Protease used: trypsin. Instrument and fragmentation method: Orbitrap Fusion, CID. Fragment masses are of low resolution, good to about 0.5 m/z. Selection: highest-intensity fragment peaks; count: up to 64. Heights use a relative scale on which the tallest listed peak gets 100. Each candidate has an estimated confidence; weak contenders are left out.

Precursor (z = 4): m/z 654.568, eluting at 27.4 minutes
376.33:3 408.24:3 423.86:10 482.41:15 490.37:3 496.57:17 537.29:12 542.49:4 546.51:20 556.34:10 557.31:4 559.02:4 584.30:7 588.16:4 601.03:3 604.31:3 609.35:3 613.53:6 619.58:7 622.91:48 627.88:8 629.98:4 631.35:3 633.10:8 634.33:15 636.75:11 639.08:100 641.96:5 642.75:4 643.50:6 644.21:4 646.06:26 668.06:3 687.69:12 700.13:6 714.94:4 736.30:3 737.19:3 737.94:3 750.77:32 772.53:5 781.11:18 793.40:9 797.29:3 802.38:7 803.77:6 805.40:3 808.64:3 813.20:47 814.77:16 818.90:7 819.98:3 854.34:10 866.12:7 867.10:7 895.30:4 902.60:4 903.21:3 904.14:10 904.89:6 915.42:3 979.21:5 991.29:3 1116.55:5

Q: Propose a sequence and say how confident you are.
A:
- (tmt)-ASPAPGSGHPEGPGAHLDM(ox)NSLDR (prob. 0.99)

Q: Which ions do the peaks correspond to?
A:
496.57	b9++
546.51	b16+++
556.34	b4
557.31	b4 isotope
604.31	y5
622.91	y11++
714.94	b14++
750.77	b15++
797.29	b7
813.20	y15++
818.90	b16++
854.34	b8
991.29	b9
1116.55	y9

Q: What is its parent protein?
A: Mitochondrial import receptor subunit TOM70 (TOMM70, O94826), residues 90 to 113.